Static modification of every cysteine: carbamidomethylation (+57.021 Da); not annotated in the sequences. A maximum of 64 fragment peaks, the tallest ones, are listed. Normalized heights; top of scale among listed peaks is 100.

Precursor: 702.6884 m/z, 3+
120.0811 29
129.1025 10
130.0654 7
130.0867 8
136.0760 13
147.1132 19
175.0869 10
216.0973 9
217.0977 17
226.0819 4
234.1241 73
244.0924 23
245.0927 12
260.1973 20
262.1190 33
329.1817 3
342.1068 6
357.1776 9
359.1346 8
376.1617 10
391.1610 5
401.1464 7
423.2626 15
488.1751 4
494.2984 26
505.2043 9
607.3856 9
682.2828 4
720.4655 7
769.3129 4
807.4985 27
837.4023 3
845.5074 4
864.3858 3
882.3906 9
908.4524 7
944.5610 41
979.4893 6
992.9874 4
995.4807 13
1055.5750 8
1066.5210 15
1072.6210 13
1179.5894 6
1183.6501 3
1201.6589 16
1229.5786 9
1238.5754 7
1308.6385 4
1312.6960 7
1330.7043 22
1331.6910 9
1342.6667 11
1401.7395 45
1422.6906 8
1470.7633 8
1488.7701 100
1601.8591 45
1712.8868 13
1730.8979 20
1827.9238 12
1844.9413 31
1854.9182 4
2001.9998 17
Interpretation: NFNELSAEEQHSLIAYLK
Assignment confidence: high
Modified residues: none
Bonds covered: 16 of 17
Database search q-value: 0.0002
Peak annotations:
m/z 120.0811: F immonium
m/z 129.1025: y1-H2O
m/z 130.0867: y1-NH3
m/z 136.0760: Y immonium
m/z 147.1132: y1
m/z 216.0973: int NE-CO
m/z 226.0819: int NE-H2O
m/z 234.1241: a2
m/z 244.0924: int NE
m/z 245.0927: b2-NH3
m/z 260.1973: y2
m/z 262.1190: b2
m/z 357.1776: int NEL
m/z 359.1346: b3-NH3
m/z 376.1617: b3
m/z 391.1610: int FNE
m/z 423.2626: y3
m/z 488.1751: b4-NH3
m/z 494.2984: y4
m/z 505.2043: b4
m/z 607.3856: y5
m/z 720.4655: y6
m/z 807.4985: y7
m/z 944.5610: y8
m/z 1072.6210: y9
m/z 1183.6501: y10-H2O
m/z 1201.6589: y10
m/z 1312.6960: y11-H2O
m/z 1330.7043: y11
m/z 1401.7395: y12
m/z 1470.7633: y13-H2O
m/z 1488.7701: y13
m/z 1601.8591: y14
m/z 1712.8868: y15-H2O
m/z 1730.8979: y15
m/z 1827.9238: y16-NH3
m/z 1844.9413: y16

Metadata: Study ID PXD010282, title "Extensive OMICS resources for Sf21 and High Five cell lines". The study covers Spodoptera frugiperda and Trichoplusia ni. The sample: strain: High Five; material: cells; extract: tryptic peptides, high pH reversed-phase prefractionated; method: MaxQuant Andromeda peak list, HCD FTMS. The protease used was trypsin. These are deconvoluted peaks, so an ion of higher charge, the precursor included, can appear at its 1+ m/z.